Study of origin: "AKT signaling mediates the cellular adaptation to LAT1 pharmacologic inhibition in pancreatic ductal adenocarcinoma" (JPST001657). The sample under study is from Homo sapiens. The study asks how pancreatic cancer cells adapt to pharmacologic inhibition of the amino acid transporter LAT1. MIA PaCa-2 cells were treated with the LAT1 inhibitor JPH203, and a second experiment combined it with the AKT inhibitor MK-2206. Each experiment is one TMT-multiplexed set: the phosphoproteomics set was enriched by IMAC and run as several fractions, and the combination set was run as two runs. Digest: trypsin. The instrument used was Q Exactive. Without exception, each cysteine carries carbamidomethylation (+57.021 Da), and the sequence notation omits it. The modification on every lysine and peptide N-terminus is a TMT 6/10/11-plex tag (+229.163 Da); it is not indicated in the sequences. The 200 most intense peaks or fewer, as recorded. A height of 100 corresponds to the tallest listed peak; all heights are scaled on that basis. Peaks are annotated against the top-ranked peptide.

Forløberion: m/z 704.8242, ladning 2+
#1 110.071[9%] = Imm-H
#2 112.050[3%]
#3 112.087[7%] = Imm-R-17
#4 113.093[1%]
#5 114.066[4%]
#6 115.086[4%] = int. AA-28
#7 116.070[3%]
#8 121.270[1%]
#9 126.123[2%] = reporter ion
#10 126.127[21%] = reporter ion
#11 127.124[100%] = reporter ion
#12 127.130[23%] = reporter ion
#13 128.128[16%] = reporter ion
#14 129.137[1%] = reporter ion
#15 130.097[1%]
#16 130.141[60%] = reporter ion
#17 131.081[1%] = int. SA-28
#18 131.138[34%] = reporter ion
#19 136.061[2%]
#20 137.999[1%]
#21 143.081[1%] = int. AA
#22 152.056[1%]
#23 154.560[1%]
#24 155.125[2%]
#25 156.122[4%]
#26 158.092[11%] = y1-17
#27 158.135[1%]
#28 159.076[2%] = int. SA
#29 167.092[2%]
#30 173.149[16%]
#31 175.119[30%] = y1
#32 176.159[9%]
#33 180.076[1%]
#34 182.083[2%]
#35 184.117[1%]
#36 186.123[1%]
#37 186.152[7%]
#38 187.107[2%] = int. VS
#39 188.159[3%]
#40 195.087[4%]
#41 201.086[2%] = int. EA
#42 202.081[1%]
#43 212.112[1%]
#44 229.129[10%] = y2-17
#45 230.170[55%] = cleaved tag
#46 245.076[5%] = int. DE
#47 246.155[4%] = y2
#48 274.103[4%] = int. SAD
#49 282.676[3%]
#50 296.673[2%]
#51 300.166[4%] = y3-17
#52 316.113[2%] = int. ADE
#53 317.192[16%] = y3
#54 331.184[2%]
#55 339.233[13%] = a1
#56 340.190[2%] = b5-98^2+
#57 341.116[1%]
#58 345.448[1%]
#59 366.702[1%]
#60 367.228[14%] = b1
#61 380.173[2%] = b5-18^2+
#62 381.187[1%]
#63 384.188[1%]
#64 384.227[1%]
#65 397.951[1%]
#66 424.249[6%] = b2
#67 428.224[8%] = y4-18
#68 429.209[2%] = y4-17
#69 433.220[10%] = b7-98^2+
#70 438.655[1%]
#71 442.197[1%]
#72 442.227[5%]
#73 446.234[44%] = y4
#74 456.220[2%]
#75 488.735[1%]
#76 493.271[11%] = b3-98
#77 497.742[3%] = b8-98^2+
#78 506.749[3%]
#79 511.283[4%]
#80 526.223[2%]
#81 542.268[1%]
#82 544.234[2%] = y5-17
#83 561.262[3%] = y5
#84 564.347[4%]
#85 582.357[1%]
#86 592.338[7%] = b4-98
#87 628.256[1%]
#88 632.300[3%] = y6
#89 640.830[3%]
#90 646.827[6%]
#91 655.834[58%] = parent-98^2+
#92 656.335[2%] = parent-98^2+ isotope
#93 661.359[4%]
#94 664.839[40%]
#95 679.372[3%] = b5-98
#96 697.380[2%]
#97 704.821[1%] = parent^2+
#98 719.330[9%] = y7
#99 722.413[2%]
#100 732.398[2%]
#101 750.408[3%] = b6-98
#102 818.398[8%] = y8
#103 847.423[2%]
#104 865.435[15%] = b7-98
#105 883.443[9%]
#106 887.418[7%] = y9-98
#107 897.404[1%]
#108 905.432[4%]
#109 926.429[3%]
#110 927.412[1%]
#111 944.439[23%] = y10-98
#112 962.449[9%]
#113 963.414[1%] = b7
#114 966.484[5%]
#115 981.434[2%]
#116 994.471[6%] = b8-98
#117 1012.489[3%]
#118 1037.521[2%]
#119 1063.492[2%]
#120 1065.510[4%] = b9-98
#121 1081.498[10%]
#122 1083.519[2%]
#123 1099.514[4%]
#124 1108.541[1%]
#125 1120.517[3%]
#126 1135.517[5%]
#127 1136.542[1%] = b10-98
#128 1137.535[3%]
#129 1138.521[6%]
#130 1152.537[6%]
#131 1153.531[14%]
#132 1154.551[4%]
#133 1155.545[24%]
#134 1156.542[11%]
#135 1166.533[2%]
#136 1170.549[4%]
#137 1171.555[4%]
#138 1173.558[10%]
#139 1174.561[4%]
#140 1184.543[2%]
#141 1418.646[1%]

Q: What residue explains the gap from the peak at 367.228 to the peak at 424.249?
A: It works out to 57.021, which fits glycine (G) (residue mass 57.021).

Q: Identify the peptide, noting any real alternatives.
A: HGS[Phospho]VSADEAAR (confidence 99%)

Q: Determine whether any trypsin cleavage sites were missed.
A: Zero missed sites.

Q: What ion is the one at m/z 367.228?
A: Ion b1 is the peak at m/z 367.228: the first residue (H), charge 1+.

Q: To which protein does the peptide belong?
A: Ceroid-lipofuscinosis neuronal protein 6 (CLN6, Q9NWW5), residues 29 to 39.

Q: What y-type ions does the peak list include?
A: y1, y2, y3, y4, y5, y6, y7 and y8.